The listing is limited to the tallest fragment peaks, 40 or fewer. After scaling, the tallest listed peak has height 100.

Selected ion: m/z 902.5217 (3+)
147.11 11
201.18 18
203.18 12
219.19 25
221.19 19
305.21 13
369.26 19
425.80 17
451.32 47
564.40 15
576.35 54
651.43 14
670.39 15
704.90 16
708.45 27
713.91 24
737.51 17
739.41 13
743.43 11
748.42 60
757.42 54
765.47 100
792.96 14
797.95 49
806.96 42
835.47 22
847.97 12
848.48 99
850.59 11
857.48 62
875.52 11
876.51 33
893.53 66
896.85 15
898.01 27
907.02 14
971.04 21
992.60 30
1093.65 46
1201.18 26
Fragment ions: 305.21 is whole tag, 369.26 is b1²⁺, 425.80 is b2²⁺, 451.32 is y1, 564.40 is y2, 576.35 is b4²⁺, 651.43 is y3, 670.39 is b6²⁺, 704.90 is b7-H2O²⁺, 708.45 is y4, 713.91 is b7²⁺, 737.51 is b1, 748.42 is b8-H2O²⁺, 757.42 is b8²⁺, 765.47 is y5, 797.95 is b9-H2O²⁺, 806.96 is b9²⁺, 848.48 is b10-H2O²⁺, 850.59 is b2, 857.48 is b10²⁺, 875.52 is y6-H2O, 876.51 is y6-NH3, 893.53 is y6, 896.85 is prec-NH3³⁺, 898.01 is b11-H2O²⁺, 907.02 is b11²⁺, 971.04 is b12²⁺, 992.60 is y7, 1093.65 is y8
Peptide matches:
1. (itraq8)-K(itraq8)IWDSTSSVTVQGGSLK(itraq8) (very strong, 99%)
Modified residues: an iTRAQ 8-plex tag on the N-terminus, an iTRAQ 8-plex tag on K1 and an iTRAQ 8-plex tag on K17
Molecular formula: C99[13C]21H201N30[15N]3O36
Theoretical neutral mass: 2704.5528 Da
Precursor mass error: -3.5 ppm
Cleavages seen: 14 of 16
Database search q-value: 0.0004
Taxon: Phaeodactylum tricornutum
Measured neutral mass: 2704.543 Da

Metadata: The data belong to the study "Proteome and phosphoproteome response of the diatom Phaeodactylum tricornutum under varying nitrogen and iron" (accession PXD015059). The analysed material came from Phaeodactylum tricornutum. Conditions of this sample: material: cells. Protein digestion was performed with trypsin. Data acquired on LTQ Orbitrap Velos.